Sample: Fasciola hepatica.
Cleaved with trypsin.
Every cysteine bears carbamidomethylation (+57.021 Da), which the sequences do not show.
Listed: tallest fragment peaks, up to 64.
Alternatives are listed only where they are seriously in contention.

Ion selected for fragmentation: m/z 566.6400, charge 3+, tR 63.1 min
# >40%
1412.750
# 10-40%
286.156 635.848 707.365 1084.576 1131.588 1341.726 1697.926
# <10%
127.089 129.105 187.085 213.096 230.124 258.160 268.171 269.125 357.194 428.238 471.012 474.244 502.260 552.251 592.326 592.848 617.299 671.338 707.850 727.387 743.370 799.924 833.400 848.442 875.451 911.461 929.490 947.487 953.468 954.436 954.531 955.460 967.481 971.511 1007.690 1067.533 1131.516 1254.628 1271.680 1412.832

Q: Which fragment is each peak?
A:
| m/z | ion |
|---|---|
| 617.30 | y6 |
| 971.51 | y9 +PTR |
| 1084.58 | y10 +I |
| 592.33 | y11^2 +V |
| 635.85 | y12^2 +S |
| 1341.73 | y13 +A |
| 1412.75 | y14 +A |
| 799.92 | y15^2 +W |
| 286.16 | b2 +VW |
| 357.19 | b3 +A |
| 428.24 | b4 +A |
| 258.16 | a2 |
| 269.13 | int(PGN) |

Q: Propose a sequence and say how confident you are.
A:
#1 VWAASVIPTRPGNSSR | 99%